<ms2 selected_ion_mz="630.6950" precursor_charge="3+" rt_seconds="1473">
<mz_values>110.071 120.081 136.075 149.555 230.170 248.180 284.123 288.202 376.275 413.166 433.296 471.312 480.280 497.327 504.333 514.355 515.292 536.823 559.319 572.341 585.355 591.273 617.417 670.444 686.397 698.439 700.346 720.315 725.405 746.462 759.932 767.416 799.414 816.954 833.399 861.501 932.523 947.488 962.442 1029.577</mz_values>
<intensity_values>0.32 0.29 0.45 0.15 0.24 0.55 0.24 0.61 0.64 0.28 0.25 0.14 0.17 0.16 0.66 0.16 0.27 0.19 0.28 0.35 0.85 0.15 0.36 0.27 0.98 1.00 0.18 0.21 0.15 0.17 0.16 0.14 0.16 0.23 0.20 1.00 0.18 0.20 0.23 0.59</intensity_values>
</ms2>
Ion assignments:
mz,ion
376.275,y1 +K[+229.1629]
504.333,y2 +Q
617.417,y3 +L
746.462,y4 +E
932.523,y6 +GE
1029.577,y7 +P
515.292,y7 2+
471.312,b2 +[+229.1629]-LQ
585.355,b3 +N
698.439,b4 +I
861.501,b5 +Y
670.444,a4
284.123,int PGE
413.166,int PGEE
136.075,Y immonium
230.170,intact tag
Best candidate: [+229.1629]-LQNIYPGEELQK[+229.1629], probability 99%
Formula: C80[13C]8H142N18[15N]2O25
Theoretical neutral mass: 1889.0664 Da
Error: -1.7 ppm
Cleavages seen: 9 of 11
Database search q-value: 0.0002
Protein: Reverse transcriptase domain-containing protein (CTHT_0008870, G0S062)
Position in protein: 788-799
Organism: Chaetomium thermophilum

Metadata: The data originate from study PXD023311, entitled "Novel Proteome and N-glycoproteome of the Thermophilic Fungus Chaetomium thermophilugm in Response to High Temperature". The material is from Thermochaetoides thermophila. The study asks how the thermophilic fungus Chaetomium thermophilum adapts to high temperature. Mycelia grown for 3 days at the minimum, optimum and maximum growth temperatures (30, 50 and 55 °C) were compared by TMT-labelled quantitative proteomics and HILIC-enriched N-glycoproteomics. Sample details: strain: CGMCC 3.17990; material: mycelium; medium: CCM medium; time: 3 days growth; temperature: 30, 50 and 55 °C mixed in one TMT set; fraction: 3. The enzyme used for digestion was trypsin. Acquisition details: instrument Q Exactive Plus, fragmentation HCD.